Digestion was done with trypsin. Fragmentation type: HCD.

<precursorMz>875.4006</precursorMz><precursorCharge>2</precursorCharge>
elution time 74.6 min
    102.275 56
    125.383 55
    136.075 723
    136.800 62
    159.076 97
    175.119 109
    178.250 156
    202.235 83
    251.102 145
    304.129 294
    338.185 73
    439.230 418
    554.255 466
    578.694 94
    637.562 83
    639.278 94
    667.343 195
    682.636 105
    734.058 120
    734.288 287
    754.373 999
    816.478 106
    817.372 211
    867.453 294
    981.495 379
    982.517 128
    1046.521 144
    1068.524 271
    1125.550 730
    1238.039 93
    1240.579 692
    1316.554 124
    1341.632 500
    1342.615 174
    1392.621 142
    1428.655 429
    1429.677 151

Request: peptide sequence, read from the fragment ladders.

Precursor m/z 875.4006, charge 2+, neutral mass 1748.787 Da.

y ladder, starting at 19.018 for water plus a proton, read from the C-terminus:
y1 175.119: +156.101 = R
y2 338.185: +163.066 = Y
y3 439.230: +101.045 = T
y4 554.255: +115.025 = D
y5 667.343: +113.088 = L/I
y6 754.373: +87.030 = S
y7 867.453: +113.080 = L/I
y8 981.495: +114.042 = N
y9 1068.524: +87.029 = S
y10 1125.550: +57.026 = G
y11 1240.579: +115.029 = D
y12 1341.632: +101.053 = T
y13 1428.655: +87.023 = S
Remaining mass between the last y ion and MH+: 321.14 = an unresolved gap

Together the steps give [gap 321.14]STDGSNLSLDTYR, with each open stretch written as its mass. L is written for L/I.

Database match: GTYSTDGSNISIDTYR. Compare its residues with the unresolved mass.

321.14 = GTY (calculated 321.132)
Whole peptide: calculated 1748.785 Da, measured 1748.787.

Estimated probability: 99%
Fragment ions:
| m/z | ion |
|---|---|
| 136.075 | Y immonium |
| 159.076 | b2 |
| 175.119 | y1 |
| 251.102 | internal YS |
| 304.129 | b3-H2O |
| 338.185 | y2 |
| 439.230 | y3 |
| 554.255 | y4 |
| 667.343 | y5 |
| 754.373 | y6 |
| 867.453 | y7 |
| 981.495 | y8 |
| 1068.524 | y9 |
| 1125.550 | y10 |
| 1240.579 | y11 |
| 1341.632 | y12 |
| 1428.655 | y13 |